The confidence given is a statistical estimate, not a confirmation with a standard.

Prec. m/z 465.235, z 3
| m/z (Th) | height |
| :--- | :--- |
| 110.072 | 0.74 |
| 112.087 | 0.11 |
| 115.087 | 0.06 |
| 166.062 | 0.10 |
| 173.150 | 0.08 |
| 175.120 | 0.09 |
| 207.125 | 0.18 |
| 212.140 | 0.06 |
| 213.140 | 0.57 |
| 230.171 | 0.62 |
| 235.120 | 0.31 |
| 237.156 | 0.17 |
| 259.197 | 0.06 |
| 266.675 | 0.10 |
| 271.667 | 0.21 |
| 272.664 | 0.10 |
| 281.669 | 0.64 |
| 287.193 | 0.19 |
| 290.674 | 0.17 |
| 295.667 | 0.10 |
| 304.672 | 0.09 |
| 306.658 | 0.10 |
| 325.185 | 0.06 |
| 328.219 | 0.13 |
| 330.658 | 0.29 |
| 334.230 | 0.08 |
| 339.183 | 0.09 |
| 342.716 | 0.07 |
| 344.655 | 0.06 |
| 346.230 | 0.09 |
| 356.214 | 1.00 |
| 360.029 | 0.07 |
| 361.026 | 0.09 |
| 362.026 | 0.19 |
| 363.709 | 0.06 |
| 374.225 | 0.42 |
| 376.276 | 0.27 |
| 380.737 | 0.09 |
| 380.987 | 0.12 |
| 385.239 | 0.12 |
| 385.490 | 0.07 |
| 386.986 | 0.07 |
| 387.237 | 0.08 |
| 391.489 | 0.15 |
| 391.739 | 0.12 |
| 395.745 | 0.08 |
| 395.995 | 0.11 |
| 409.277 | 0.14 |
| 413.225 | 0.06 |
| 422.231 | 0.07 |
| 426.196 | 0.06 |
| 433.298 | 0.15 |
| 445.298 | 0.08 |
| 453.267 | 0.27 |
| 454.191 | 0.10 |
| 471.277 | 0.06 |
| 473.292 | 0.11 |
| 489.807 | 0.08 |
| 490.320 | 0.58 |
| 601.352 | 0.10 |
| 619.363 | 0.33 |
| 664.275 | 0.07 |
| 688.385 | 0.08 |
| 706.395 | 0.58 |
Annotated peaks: 356.214 b_2-H3PO4, 110.072 imm H, 230.171 tag ion, 490.320 y_3, 706.395 y_5, 619.363 y_4, 235.120 int PH, 453.267 b_3-H3PO4, 376.276 y_1, 287.193 b_1, 207.125 int PH-CO, 433.298 y_2, 473.292 y_3-NH3, 601.352 y_4-H2O, 295.667 b_4-H3PO4²⁺, 454.191 b_2, 339.183 b_5-H3PO4²⁺, 688.385 y_5-H2O, 422.231 y_6²⁺, 413.225 y_6-H2O²⁺, 259.197 a_1, 344.655 b_4²⁺, 426.196 a_2
Best hit: [TMT6plex]-GS[Phospho]PHSEGGK[TMT6plex] (0.95)
PTMs: a TMT 6/10/11-plex tag on the N-terminus, phosphorylation on S2 and a TMT 6/10/11-plex tag on K9
Chemical formula: C50[13C]8H95N14[15N]2O21P
Monoisotopic mass: 1392.6804 Da
Bonds covered: 8 of 8
Species: Mus musculus

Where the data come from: Source species: Mus musculus. The sample: strain: C57BL/6J; material: pancreatic islets.